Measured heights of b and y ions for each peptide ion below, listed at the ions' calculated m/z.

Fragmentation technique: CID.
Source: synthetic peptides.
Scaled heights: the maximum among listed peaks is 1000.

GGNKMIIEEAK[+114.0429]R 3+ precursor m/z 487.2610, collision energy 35
mz: 175.119; int: 80; ion: y1
mz: 229.093; int: 50; ion: b3
mz: 244.651; int: 40; ion: y3^2+
mz: 301.160; int: 40; ion: b6^2+
mz: 309.172; int: 210; ion: y4^2+
mz: 357.188; int: 160; ion: b4
mz: 373.693; int: 130; ion: y5^2+
mz: 417.257; int: 210; ion: y2
mz: 422.223; int: 50; ion: b8^2+
mz: 430.235; int: 340; ion: y6^2+
mz: 522.263; int: 40; ion: b10^2+
mz: 552.297; int: 130; ion: y8^2+
mz: 601.313; int: 490; ion: b6
mz: 616.345; int: 180; ion: y9^2+
mz: 617.337; int: 1000; ion: y4
mz: 643.332; int: 110; ion: b11^2+
mz: 673.366; int: 370; ion: y10^2+
mz: 701.877; int: 20; ion: y11^2+
mz: 714.397; int: 220; ion: b7
mz: 746.379; int: 400; ion: y5
mz: 843.439; int: 60; ion: b8
mz: 859.463; int: 70; ion: y6
mz: 972.547; int: 20; ion: y7

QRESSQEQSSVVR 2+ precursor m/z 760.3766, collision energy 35
mz: 274.187; int: 54; ion: y2
mz: 285.167; int: 108; ion: b2
mz: 373.256; int: 108; ion: y3
mz: 414.210; int: 135; ion: b3
mz: 460.288; int: 135; ion: y4
mz: 487.220; int: 54; ion: b8^2+
mz: 501.242; int: 54; ion: b4
mz: 530.736; int: 54; ion: b9^2+
mz: 547.320; int: 351; ion: y5
mz: 553.775; int: 54; ion: y10^2+
mz: 574.252; int: 54; ion: b10^2+
mz: 588.274; int: 54; ion: b5
mz: 623.787; int: 54; ion: b11^2+
mz: 673.321; int: 108; ion: b12^2+
mz: 675.378; int: 1000; ion: y6
mz: 696.347; int: 351; ion: y12^2+
mz: 716.332; int: 216; ion: b6
mz: 804.421; int: 270; ion: y7
mz: 845.375; int: 541; ion: b7
mz: 932.480; int: 108; ion: y8
mz: 973.433; int: 135; ion: b8
mz: 1019.512; int: 216; ion: y9
mz: 1060.465; int: 54; ion: b9
mz: 1106.544; int: 432; ion: y10
mz: 1147.497; int: 108; ion: b10
mz: 1235.586; int: 459; ion: y11
mz: 1246.566; int: 162; ion: b11
mz: 1345.634; int: 567; ion: b12

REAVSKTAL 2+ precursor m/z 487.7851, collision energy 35
mz: 203.139; int: 70; ion: y2
mz: 216.644; int: 30; ion: y4^2+
mz: 286.151; int: 80; ion: b2
mz: 304.187; int: 60; ion: y3
mz: 309.695; int: 20; ion: y6^2+
mz: 336.195; int: 40; ion: b6^2+
mz: 345.213; int: 20; ion: y7^2+
mz: 357.188; int: 60; ion: b3
mz: 386.719; int: 280; ion: b7^2+
mz: 422.238; int: 690; ion: b8^2+
mz: 432.282; int: 30; ion: y4
mz: 456.257; int: 490; ion: b4
mz: 519.314; int: 50; ion: y5
mz: 543.289; int: 220; ion: b5
mz: 618.382; int: 10; ion: y6
mz: 671.383; int: 1000; ion: b6
mz: 689.419; int: 30; ion: y7
mz: 772.431; int: 80; ion: b7
mz: 818.462; int: 20; ion: y8
mz: 843.468; int: 10; ion: b8

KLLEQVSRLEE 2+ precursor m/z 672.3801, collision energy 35
mz: 242.186; int: 30; ion: b2
mz: 355.270; int: 40; ion: b3
mz: 356.224; int: 20; ion: b6^2+
mz: 390.187; int: 20; ion: y3
mz: 477.790; int: 140; ion: b8^2+
mz: 484.313; int: 60; ion: b4
mz: 534.332; int: 180; ion: b9^2+
mz: 546.288; int: 90; ion: y4
mz: 598.854; int: 1000; ion: b10^2+
mz: 608.333; int: 50; ion: y10^2+
mz: 612.372; int: 20; ion: b5
mz: 633.320; int: 260; ion: y5
mz: 711.440; int: 80; ion: b6
mz: 732.389; int: 220; ion: y6
mz: 798.472; int: 40; ion: b7
mz: 860.447; int: 280; ion: y7
mz: 954.573; int: 100; ion: b8
mz: 989.490; int: 280; ion: y8
mz: 1067.657; int: 70; ion: b9
mz: 1102.574; int: 430; ion: y9
mz: 1196.700; int: 30; ion: b10
mz: 1215.658; int: 240; ion: y10

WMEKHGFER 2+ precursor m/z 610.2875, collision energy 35
mz: 175.119; int: 45; ion: y1
mz: 288.136; int: 15; ion: b4^2+
mz: 304.162; int: 30; ion: y2
mz: 318.127; int: 91; ion: b2
mz: 323.159; int: 61; ion: y5^2+
mz: 387.206; int: 45; ion: y6^2+
mz: 447.170; int: 242; ion: b3
mz: 451.230; int: 91; ion: y3
mz: 508.251; int: 500; ion: y4
mz: 517.248; int: 242; ion: y8^2+
mz: 523.232; int: 45; ion: b8^2+
mz: 575.265; int: 515; ion: b4
mz: 645.310; int: 1000; ion: y5
mz: 712.324; int: 61; ion: b5
mz: 769.345; int: 30; ion: b6
mz: 773.405; int: 258; ion: y6
mz: 902.448; int: 394; ion: y7
mz: 916.413; int: 15; ion: b7
mz: 1033.488; int: 15; ion: y8
mz: 1045.456; int: 182; ion: b8

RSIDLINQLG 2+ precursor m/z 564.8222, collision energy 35
mz: 189.123; int: 40; ion: y2
mz: 317.182; int: 30; ion: y3
mz: 349.713; int: 10; ion: b6^2+
mz: 357.224; int: 20; ion: b3
mz: 406.735; int: 20; ion: b7^2+
mz: 431.225; int: 150; ion: y4
mz: 470.764; int: 460; ion: b8^2+
mz: 472.251; int: 40; ion: b4
mz: 527.306; int: 1000; ion: b9^2+
mz: 544.309; int: 70; ion: y5
mz: 585.336; int: 70; ion: b5
mz: 657.393; int: 30; ion: y6
mz: 698.420; int: 350; ion: b6
mz: 772.420; int: 20; ion: y7
mz: 812.462; int: 60; ion: b7
mz: 940.521; int: 330; ion: b8

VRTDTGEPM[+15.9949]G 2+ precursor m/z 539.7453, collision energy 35
mz: 223.075; int: 20; ion: y2
mz: 256.177; int: 50; ion: b2
mz: 320.127; int: 740; ion: y3
mz: 428.712; int: 20; ion: b8^2+
mz: 449.170; int: 10; ion: y4
mz: 472.251; int: 20; ion: b4
mz: 490.211; int: 50; ion: y9^2+
mz: 502.229; int: 360; ion: b9^2+
mz: 506.192; int: 30; ion: y5
mz: 573.299; int: 40; ion: b5
mz: 607.239; int: 10; ion: y6
mz: 630.321; int: 30; ion: b6
mz: 759.363; int: 1000; ion: b7
mz: 823.314; int: 20; ion: y8
mz: 856.416; int: 20; ion: b8

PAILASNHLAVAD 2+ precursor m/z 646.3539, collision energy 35
mz: 205.082; int: 33; ion: y2
mz: 282.181; int: 100; ion: b3
mz: 304.150; int: 56; ion: y3
mz: 370.190; int: 11; ion: y7^2+
mz: 375.187; int: 22; ion: y4
mz: 395.265; int: 78; ion: b4
mz: 402.722; int: 33; ion: b8^2+
mz: 413.706; int: 22; ion: y8^2+
mz: 459.264; int: 67; ion: b9^2+
mz: 466.302; int: 100; ion: b5
mz: 488.271; int: 56; ion: y5
mz: 494.782; int: 489; ion: b10^2+
mz: 505.767; int: 22; ion: y10^2+
mz: 544.317; int: 767; ion: b11^2+
mz: 553.334; int: 56; ion: b6
mz: 562.309; int: 44; ion: y11^2+
mz: 579.835; int: 1000; ion: b12^2+
mz: 597.828; int: 33; ion: y12^2+
mz: 625.330; int: 67; ion: y6
mz: 667.377; int: 33; ion: b7
mz: 739.373; int: 67; ion: y7
mz: 804.436; int: 56; ion: b8
mz: 826.405; int: 144; ion: y8
mz: 897.442; int: 211; ion: y9
mz: 917.520; int: 89; ion: b9
mz: 988.557; int: 344; ion: b10
mz: 1010.527; int: 133; ion: y10
mz: 1087.626; int: 200; ion: b11
mz: 1123.611; int: 67; ion: y11

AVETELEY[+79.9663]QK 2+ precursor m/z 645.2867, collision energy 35
mz: 275.171; int: 70; ion: y2
mz: 300.155; int: 130; ion: b3
mz: 380.667; int: 10; ion: y5^2+
mz: 401.203; int: 90; ion: b4
mz: 445.189; int: 80; ion: y6^2+
mz: 495.713; int: 20; ion: y7^2+
mz: 518.201; int: 830; ion: y3
mz: 530.246; int: 360; ion: b5
mz: 560.234; int: 570; ion: y8^2+
mz: 609.768; int: 70; ion: y9^2+
mz: 760.328; int: 1000; ion: y5
mz: 772.372; int: 430; ion: b7
mz: 889.370; int: 150; ion: y6
mz: 990.418; int: 700; ion: y7
mz: 1015.402; int: 110; ion: b8
mz: 1119.461; int: 320; ion: y8
mz: 1143.461; int: 120; ion: b9

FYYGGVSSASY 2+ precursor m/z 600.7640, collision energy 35
mz: 182.081; int: 354; ion: y1
mz: 269.113; int: 1000; ion: y2
mz: 311.139; int: 15; ion: b2
mz: 340.150; int: 31; ion: y3
mz: 427.182; int: 46; ion: y4
mz: 474.202; int: 62; ion: b3
mz: 514.214; int: 462; ion: y5
mz: 531.224; int: 31; ion: b4
mz: 588.245; int: 31; ion: b5
mz: 613.283; int: 31; ion: y6
mz: 670.304; int: 15; ion: y7
mz: 687.314; int: 554; ion: b6
mz: 727.326; int: 46; ion: y8
mz: 774.346; int: 77; ion: b7
mz: 861.378; int: 31; ion: b8
mz: 890.389; int: 46; ion: y9
mz: 932.415; int: 877; ion: b9
mz: 1019.447; int: 508; ion: b10

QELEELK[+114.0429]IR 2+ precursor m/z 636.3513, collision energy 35
mz: 258.108; int: 120; ion: b2
mz: 288.203; int: 460; ion: y2
mz: 322.216; int: 40; ion: y4^2+
mz: 371.193; int: 130; ion: b3
mz: 386.737; int: 30; ion: y5^2+
mz: 451.259; int: 160; ion: y6^2+
mz: 492.753; int: 50; ion: b7^2+
mz: 500.235; int: 120; ion: b4
mz: 507.801; int: 270; ion: y7^2+
mz: 530.341; int: 1000; ion: y3
mz: 549.295; int: 30; ion: b8^2+
mz: 572.322; int: 100; ion: y8^2+
mz: 629.278; int: 240; ion: b5
mz: 643.425; int: 590; ion: y4
mz: 742.362; int: 160; ion: b6
mz: 772.468; int: 700; ion: y5
mz: 901.510; int: 370; ion: y6
mz: 984.500; int: 110; ion: b7
mz: 1014.594; int: 350; ion: y7
mz: 1097.584; int: 170; ion: b8
mz: 1143.637; int: 30; ion: y8

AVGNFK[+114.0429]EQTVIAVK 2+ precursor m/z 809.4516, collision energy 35
mz: 246.181; int: 40; ion: y2
mz: 317.218; int: 230; ion: y3
mz: 342.177; int: 40; ion: b4
mz: 430.302; int: 220; ion: y4
mz: 444.263; int: 40; ion: y8^2+
mz: 489.246; int: 70; ion: b5
mz: 529.371; int: 100; ion: y5
mz: 545.270; int: 20; ion: b9^2+
mz: 565.332; int: 70; ion: y9^2+
mz: 594.804; int: 30; ion: b10^2+
mz: 630.419; int: 210; ion: y6
mz: 638.867; int: 150; ion: y10^2+
mz: 651.346; int: 40; ion: b11^2+
mz: 686.865; int: 100; ion: b12^2+
mz: 695.888; int: 230; ion: y11^2+
mz: 724.399; int: 1000; ion: y12^2+
mz: 731.383; int: 200; ion: b6
mz: 736.399; int: 70; ion: b13^2+
mz: 758.477; int: 200; ion: y7
mz: 773.933; int: 130; ion: y13^2+
mz: 860.426; int: 80; ion: b7
mz: 887.520; int: 430; ion: y8
mz: 988.485; int: 60; ion: b8
mz: 1089.532; int: 60; ion: b9
mz: 1129.658; int: 310; ion: y9
mz: 1188.601; int: 220; ion: b10
mz: 1276.726; int: 120; ion: y10
mz: 1301.685; int: 230; ion: b11
mz: 1372.722; int: 80; ion: b12
mz: 1447.790; int: 30; ion: y12
mz: 1471.790; int: 90; ion: b13

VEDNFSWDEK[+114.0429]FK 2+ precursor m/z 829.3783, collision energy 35
mz: 294.181; int: 60; ion: y2
mz: 344.145; int: 50; ion: b3
mz: 458.188; int: 40; ion: b4
mz: 527.254; int: 30; ion: y7^2+
mz: 536.319; int: 140; ion: y3
mz: 600.788; int: 40; ion: y8^2+
mz: 605.257; int: 160; ion: b5
mz: 657.809; int: 160; ion: y9^2+
mz: 665.362; int: 260; ion: y4
mz: 692.289; int: 30; ion: b6
mz: 715.323; int: 370; ion: y10^2+
mz: 780.389; int: 540; ion: y5
mz: 878.368; int: 40; ion: b7
mz: 966.468; int: 430; ion: y6
mz: 993.395; int: 80; ion: b8
mz: 1053.500; int: 1000; ion: y7
mz: 1122.438; int: 30; ion: b9
mz: 1200.568; int: 190; ion: y8
mz: 1314.611; int: 80; ion: y9
mz: 1364.575; int: 60; ion: b10
mz: 1429.638; int: 100; ion: y10
mz: 1511.644; int: 70; ion: b11